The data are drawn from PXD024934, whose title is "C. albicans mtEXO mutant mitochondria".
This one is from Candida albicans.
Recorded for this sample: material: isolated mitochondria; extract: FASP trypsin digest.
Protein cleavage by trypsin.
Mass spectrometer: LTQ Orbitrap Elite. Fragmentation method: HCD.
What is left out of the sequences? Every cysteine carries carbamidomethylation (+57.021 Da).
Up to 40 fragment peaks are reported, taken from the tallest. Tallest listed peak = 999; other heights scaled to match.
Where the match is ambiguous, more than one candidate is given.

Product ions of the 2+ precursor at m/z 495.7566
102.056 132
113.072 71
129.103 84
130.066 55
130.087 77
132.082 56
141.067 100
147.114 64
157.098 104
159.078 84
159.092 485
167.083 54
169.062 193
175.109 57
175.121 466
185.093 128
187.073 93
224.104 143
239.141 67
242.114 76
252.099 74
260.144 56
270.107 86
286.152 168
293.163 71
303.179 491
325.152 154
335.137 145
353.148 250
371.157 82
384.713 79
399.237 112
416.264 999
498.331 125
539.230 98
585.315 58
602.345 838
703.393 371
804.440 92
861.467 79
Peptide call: EGTTWLQR
Est. probability: 99%
Lower-ranked matches: none close
Mods: none
Calculated mass: 989.4930 Da
Intensity explained: 70%
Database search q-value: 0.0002
Protein: NADH dehydrogenase [ubiquinone] flavoprotein 1, mitochondrial (NDH51, Q59TD5)
Protein positions: 389-396
Organism: Candida albicans
Marked peaks:
102.056,a1
159.078,a2
159.092,Imm-W
169.062,b2-H2O
175.121,y1
187.073,b2
270.107,b3-H2O
286.152,y2-NH3
293.163,y4-NH3 2+
303.179,y2
371.157,b4-H2O
399.237,y3-NH3
416.264,y3
585.315,y4-NH3
602.345,y4
703.393,y5
804.440,y6
861.467,y7